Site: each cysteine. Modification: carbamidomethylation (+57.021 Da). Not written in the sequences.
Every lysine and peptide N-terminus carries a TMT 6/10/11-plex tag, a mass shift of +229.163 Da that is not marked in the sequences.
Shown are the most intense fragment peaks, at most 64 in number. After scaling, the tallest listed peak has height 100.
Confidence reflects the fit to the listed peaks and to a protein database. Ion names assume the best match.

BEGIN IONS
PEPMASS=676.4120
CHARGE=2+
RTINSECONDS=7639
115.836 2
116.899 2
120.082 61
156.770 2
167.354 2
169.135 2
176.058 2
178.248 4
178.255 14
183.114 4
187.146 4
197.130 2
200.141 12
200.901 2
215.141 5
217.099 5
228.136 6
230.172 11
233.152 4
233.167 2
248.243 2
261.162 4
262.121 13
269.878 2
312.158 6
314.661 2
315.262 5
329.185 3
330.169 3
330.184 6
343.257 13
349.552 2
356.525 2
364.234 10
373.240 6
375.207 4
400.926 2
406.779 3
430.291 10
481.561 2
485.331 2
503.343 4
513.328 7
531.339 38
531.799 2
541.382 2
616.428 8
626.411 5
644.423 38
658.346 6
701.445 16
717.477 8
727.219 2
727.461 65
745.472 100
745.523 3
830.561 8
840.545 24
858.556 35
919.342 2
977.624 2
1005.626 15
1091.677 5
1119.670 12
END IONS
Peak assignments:
imm. F 120.082
internal NL-CO 200.141
y2-H2O 215.141
internal NL 228.136
cleaved tag 230.172
y2 233.152
internal IF-CO 233.167
internal IF 261.162
internal FN 262.121
a1 315.262
y3-H2O 329.185
y3-NH3 330.169
b1 343.257
internal IFN 375.207
b2 430.291
a3 503.343
b3-H2O 513.328
b3 531.339
a4 616.428
b4-H2O 626.411
b4 644.423
a5 717.477
b5-H2O 727.461
b5 745.472
a6 830.561
b6-H2O 840.545
b6 858.556
a7 977.624
b7 1005.626
a8 1091.677
b8 1119.670
Peptide: LSTLTIFNLT
Confidence in the match: 99%
Competing matches: none in contention
Mods: only the fixed ones
Formula: C60[13C]4H107N12[15N]O18
Theoretical neutral mass: 1350.7962 Da
Intensity explained: 80%
Species: Desulfitobacterium hafniense

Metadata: The sample was obtained from Desulfitobacterium hafniense DCB-2. The sample: strain: DCB-2; material: cells; extract: OFF-Gel peptide fraction; fraction: 07. Protein cleavage by trypsin. Tandem mass spectra were obtained on Orbitrap Fusion Lumos by means of HCD fragmentation.